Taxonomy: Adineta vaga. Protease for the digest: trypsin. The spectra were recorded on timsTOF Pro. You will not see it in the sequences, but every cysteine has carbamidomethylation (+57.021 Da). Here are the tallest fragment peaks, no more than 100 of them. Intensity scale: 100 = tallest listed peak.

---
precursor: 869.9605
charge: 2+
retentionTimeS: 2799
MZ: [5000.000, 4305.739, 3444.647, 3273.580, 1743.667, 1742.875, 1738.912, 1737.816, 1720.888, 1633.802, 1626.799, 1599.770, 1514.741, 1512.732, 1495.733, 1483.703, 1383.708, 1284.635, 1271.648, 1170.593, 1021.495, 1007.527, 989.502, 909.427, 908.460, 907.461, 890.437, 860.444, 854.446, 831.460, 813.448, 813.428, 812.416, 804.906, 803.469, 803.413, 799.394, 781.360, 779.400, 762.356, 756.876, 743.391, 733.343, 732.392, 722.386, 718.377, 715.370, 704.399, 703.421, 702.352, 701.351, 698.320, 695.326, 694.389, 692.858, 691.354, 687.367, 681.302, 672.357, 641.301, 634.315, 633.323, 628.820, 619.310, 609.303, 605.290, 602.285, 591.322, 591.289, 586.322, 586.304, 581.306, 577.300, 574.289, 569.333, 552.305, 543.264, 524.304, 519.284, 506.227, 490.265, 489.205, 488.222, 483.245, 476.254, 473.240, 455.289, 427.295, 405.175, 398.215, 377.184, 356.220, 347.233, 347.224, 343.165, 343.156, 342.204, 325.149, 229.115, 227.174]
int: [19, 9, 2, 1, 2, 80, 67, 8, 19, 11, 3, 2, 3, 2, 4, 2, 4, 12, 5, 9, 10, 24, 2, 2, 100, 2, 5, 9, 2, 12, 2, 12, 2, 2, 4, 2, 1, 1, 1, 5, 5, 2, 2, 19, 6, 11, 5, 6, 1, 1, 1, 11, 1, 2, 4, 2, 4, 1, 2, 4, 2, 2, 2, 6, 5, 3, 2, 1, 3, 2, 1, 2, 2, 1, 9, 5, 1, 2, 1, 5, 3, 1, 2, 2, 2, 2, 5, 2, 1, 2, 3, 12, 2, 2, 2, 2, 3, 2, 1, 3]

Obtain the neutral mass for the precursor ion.
1737.906 Da, calculated as (m/z − 1.00728) × 2.

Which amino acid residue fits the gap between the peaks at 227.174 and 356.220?
The gap amounts to 129.046; the matching residue is glutamate (E) at residue mass 129.043.

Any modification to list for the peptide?
None.

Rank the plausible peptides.
IIEVNYVPIGNENHK - 99%

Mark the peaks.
{"y3": 398.215, "y5": 641.301, "y6": 698.320, "y8": 908.460, "y9": 1007.527, "y10": 1170.593, "y11": 1284.635, "y12": 1383.708, "y13": 1512.732, "y13++": 756.876, "y14++": 813.428, "b2": 227.174, "b3": 356.220, "b4": 455.289, "b5": 569.333, "b6": 732.392, "b7": 831.460, "y6-NH3": 681.302, "y8-H2O": 890.437, "y11-NH3++": 634.315, "y13-NH3": 1495.733, "y14-NH3++": 804.906, "b5-NH3": 552.305, "b6-NH3": 715.370, "b7-H2O": 813.448, "a4": 427.295, "a6": 704.399, "a7": 803.469, "prec": 1738.912, "int. IEV": 342.204, "int. VNY": 377.184, "int. VNYV": 476.254, "int. EVNY": 506.227}

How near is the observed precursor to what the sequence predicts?
The calculated m/z equals 869.9598; accordingly, the error equals +0.8 ppm.

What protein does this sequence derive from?
PDZ domain-containing protein (IZO911_LOCUS4899, A0A813QAD6, Adineta steineri), residues 62 to 76; it is shared, with other genes numbering 3.